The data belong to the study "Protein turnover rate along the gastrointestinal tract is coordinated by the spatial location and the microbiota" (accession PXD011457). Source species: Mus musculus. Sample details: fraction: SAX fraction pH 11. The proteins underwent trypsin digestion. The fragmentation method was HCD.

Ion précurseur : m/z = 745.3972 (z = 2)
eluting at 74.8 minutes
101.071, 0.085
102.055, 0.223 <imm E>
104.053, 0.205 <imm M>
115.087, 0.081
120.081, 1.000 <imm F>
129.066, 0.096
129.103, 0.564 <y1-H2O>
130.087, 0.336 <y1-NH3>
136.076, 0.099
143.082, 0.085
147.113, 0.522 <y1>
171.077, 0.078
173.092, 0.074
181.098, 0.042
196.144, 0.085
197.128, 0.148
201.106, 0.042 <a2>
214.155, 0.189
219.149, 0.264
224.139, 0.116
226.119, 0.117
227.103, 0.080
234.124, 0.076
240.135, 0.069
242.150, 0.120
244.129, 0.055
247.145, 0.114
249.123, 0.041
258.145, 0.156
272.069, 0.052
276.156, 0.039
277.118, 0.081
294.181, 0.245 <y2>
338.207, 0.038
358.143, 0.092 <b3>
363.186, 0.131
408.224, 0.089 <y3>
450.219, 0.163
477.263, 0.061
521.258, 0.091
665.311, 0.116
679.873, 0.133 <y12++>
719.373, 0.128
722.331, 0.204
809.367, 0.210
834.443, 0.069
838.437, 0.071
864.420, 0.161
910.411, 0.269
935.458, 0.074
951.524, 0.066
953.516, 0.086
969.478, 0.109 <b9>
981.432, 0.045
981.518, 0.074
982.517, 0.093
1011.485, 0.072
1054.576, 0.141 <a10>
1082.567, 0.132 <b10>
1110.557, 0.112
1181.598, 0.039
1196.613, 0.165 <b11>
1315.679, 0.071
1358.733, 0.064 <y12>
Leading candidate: MPESVRTPALNFK (near certain)
Mods: none | Molecular formula: C66H108N18O19S | Calculated monoisotopic mass: 1488.7759 Da | Cleavages seen: 6 of 12 | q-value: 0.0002 | Source protein: Apolipoprotein B-100 (Apob, E9Q414) | Observed mass: 1488.780 Da | Stretches of unproven order: P2-E3, S4-A9